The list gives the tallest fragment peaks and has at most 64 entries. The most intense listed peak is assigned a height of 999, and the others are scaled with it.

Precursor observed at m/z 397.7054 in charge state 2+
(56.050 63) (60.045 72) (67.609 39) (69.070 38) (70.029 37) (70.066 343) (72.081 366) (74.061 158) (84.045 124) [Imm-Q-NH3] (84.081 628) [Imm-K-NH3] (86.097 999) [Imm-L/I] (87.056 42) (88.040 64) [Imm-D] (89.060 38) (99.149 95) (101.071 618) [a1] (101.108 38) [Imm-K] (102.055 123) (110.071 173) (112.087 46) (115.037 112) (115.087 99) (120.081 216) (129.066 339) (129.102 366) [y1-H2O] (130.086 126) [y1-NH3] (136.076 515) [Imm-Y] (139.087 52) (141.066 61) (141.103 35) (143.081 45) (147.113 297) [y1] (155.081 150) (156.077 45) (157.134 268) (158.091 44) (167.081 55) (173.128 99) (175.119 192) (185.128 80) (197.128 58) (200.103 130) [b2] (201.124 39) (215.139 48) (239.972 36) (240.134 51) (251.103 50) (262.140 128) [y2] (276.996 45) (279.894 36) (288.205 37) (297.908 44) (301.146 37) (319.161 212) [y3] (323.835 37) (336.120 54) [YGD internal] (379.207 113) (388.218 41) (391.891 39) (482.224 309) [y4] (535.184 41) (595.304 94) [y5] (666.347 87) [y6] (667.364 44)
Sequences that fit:
#1 QALYGDK, probability 75%
#2 GAAIYGDK, probability 10%
The evidence is split between these peptides.

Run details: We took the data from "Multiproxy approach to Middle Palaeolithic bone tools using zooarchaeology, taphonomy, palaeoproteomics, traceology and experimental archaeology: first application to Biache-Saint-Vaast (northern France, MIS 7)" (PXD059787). 10 mg bone powder drilled with a diamond-tipped drill, digested in 96-well plates, C18 plate peptide cleanup; analysed by MALDI-FTICR (solarix XR 9.4 T) and nanoLC Orbitrap Q Exactive Plus. Digest: trypsin. Fragment ions were generated by HCD.